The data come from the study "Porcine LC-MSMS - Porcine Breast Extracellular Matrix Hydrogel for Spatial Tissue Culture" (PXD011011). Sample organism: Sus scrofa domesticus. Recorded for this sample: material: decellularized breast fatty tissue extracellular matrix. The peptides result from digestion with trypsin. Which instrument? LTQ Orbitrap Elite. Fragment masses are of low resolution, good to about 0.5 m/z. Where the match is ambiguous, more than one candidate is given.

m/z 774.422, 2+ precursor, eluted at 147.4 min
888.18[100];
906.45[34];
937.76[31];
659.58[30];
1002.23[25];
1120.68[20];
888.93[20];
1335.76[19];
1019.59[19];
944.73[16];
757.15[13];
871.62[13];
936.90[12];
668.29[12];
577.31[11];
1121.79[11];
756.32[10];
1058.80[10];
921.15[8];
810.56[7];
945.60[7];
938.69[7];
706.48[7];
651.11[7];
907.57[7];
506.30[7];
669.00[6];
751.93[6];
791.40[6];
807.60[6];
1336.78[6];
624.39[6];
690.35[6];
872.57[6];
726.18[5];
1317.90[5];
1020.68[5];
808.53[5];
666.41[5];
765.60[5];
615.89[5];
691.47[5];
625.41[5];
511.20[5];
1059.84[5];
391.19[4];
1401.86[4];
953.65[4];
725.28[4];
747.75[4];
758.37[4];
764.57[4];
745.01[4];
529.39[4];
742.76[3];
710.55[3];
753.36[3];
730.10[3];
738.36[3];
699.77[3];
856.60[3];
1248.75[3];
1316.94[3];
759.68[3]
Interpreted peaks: y3 +MIK at 391.19; y4 +D at 506.30; y5 +A at 577.31; y6 +I at 690.35; y7 +T at 791.40; y8 +D at 906.45; y9 +I at 1019.59; y10 +T at 1120.68; y11 +Q at 1248.75; y12 +S at 1335.76; y12²⁺ at 668.29; b5 at 529.39; b13 at 1401.86; y12-H2O²⁺ at 659.58; b6-H2O at 624.39; b9-H2O at 953.65; y8 isotope at 907.57; y9 isotope at 1020.68; y10 isotope at 1121.79; y12 isotope at 1336.78
Best match: VISQTIDTIADMIK
P(correct): 99%
Chemical formula: C67H118N16O23S | Share of listed intensity explained: 35% | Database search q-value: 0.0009 | Protein's organism: Sus scrofa | Residues the ladder does not order: V1-I2, M12-I13